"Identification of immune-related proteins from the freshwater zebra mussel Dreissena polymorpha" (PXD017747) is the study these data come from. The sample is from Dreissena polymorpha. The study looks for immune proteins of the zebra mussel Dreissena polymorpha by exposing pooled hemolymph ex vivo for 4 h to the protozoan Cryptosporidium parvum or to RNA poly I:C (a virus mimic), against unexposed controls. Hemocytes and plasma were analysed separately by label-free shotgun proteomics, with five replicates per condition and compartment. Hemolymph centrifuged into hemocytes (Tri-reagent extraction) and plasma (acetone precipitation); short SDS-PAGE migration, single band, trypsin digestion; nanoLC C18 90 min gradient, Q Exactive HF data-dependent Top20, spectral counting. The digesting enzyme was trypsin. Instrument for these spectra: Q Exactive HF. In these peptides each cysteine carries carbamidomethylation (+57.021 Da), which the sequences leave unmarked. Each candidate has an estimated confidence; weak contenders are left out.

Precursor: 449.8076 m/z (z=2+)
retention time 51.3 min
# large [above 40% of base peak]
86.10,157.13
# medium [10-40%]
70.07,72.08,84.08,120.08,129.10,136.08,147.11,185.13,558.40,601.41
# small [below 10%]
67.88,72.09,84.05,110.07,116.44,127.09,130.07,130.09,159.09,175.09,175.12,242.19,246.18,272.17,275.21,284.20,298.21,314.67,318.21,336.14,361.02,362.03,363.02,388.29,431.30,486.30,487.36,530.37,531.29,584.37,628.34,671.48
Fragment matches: 86.10 immonium L/I, 157.13 a(2), 185.13 b(2), 129.10 y(1)-H2O, 84.08 immonium K-NH3, 72.08 immonium V, 601.41 y(5), 147.11 y(1), 284.20 internal-IAV, 530.37 y(4), 431.30 y(3), 318.21 y(2), 298.21 b(3), 584.37 y(5)-NH3, 130.09 y(1)-NH3
Top candidate: ALIAVIK[Carbamyl]K
Confidence in the match: 0.90
Modifications: carbamylation on K7; Calculated mass: 897.6011 Da; Matched intensity: 66%; Cleavages seen: 6 of 7; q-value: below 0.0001; Measured neutral mass: 897.601 Da